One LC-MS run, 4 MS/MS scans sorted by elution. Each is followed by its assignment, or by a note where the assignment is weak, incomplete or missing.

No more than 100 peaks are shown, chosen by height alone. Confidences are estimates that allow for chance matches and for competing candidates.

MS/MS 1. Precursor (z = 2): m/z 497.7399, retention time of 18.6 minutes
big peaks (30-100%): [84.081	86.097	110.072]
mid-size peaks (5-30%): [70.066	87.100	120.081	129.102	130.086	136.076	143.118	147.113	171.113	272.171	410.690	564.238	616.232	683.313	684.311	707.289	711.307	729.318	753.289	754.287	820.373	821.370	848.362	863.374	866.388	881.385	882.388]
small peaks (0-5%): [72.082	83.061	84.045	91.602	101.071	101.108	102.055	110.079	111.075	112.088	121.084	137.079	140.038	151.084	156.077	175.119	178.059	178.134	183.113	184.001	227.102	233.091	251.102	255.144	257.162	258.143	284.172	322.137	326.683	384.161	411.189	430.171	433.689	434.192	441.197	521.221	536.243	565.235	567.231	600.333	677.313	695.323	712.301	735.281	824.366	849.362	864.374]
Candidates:
1) LGEQNFHK + a sodium ion in place of a proton (+21.982 Da) (site open) 0.90
Source protein: Collagen alpha-2(VI) chain (COL6A2, P12110)
Peak annotations: imm. L/I (86.097) | imm. K-NH3 (84.081) | imm. H (110.072) | a6 (683.313) | y1-NH3 (130.086) | y7 (881.385) | y1-H2O (129.102) | y1 (147.113) | a7 (820.373) | imm. F (120.081) | y7-H2O (863.374) | b5 (564.238) | a6 iso1 (684.311) | b7 (848.362) | y7 iso1 (882.388) | b2 (171.113) | a2 (143.118) | imm. L/I iso1 (87.100) | b6 (711.307) | a7 iso1 (821.370) | y7-H2O iso1 (864.374) | imm. K (101.108) | imm. Q-NH3 (84.045) | y6 (824.366) | imm. Q (101.071) | y2 (284.172) | imm. F iso1 (121.084) | b7 iso1 (849.362) | b3 (322.137) | a5 (536.243) | y7^2+ (441.197) | imm. H iso1 (111.075)

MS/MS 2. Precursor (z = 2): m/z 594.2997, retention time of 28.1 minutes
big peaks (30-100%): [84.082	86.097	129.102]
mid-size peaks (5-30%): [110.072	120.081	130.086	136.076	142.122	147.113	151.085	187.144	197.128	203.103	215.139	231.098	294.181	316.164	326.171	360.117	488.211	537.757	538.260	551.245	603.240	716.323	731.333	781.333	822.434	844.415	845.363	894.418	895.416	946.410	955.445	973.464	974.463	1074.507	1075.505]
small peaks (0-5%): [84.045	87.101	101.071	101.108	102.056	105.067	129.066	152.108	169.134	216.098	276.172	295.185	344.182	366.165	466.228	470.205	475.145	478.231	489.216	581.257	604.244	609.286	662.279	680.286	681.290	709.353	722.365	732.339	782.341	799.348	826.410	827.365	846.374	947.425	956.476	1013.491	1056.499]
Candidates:
1) ITEIKDGDFK and a sodium ion in place of a proton (+21.982 Da), position not fixed by the fragments 0.90
Source protein: Decorin (DCN, P07585)
Peak annotations: imm. L/I (86.097) | y1-H2O (129.102) | imm. K-NH3 (84.082) | y2 (294.181) | b8 (894.418) | y1 (147.113) | y9 (1074.507) | b2-H2O (197.128) | y8 (973.464) | a2 (187.144) | y7 (844.415) | y1-NH3 (130.086) | y9^2+ (537.757) | b8 iso1 (895.416) | y6 (731.333) | b2 (215.139) | y5 (603.240) | imm. F (120.081) | y8 iso1 (974.463) | b3-H2O (326.171) | internal TE-CO (203.103) | y9 iso1 (1075.505) | y9^2+ iso1 (538.260) | internal TE (231.098) | y8-H2O (955.445) | y9-H2O (1056.499) | imm. L/I iso1 (87.101) | imm. E (102.056) | imm. E-H2O (84.045) | y2 iso1 (295.185) | y6 iso1 (732.339) | b3 (344.182) | y4 (466.228) | y2-H2O (276.172) | y7-H2O (826.410) | imm. K (101.108) | b6 (722.365) | y5 iso1 (604.244) | y8-H2O^2+ (478.231)

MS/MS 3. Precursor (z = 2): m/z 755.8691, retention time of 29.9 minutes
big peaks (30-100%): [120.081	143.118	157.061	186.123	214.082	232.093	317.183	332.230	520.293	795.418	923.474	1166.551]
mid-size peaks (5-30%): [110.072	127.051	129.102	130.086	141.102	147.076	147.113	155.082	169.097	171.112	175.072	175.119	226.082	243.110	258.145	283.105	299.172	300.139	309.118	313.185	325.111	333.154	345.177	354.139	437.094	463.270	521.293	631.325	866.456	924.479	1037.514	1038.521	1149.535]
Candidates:
1) SSGIENGAFQGMK[+57.0215]K 0.75
Peak annotations: b3-H2O (214.082) | internal GI-CO (143.118) | y4 (520.293) | b3 (232.093) | y2 (332.230) | a4 (317.183) | y6 (795.418) | b2-H2O (157.061) | y8 (923.474) | imm. F (120.081) | y5-NH3 (631.325) | y1-H2O (129.102) | y8 iso1 (924.479) | a2 (147.076) | y3 (463.270) | y10-NH3 (1149.535) | y9 (1037.514) | internal FQG (333.154) | b4 (345.177) | y1 (147.113) | internal NGA (243.110) | y7 (866.456) | internal GI (171.112) | y9 iso1 (1038.521) | b2 (175.072) | y1-NH3 (130.086) | y4 iso1 (521.293) | internal SGI (258.145)

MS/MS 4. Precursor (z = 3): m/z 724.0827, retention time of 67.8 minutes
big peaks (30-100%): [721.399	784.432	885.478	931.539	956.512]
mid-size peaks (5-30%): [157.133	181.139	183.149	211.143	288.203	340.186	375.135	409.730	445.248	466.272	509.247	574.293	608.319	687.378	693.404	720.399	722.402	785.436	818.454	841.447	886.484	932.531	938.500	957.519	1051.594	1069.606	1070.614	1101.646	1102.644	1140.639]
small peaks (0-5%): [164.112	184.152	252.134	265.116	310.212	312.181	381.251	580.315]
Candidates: no reliable match

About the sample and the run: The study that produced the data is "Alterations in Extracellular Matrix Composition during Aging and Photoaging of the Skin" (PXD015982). Sample species: Homo sapiens. Conditions of this sample: material: skin, hip; extract: cellular fraction (NaCl/CHAPS). Proteolysis was carried out with trypsin. Instrument used: LTQ Orbitrap Velos.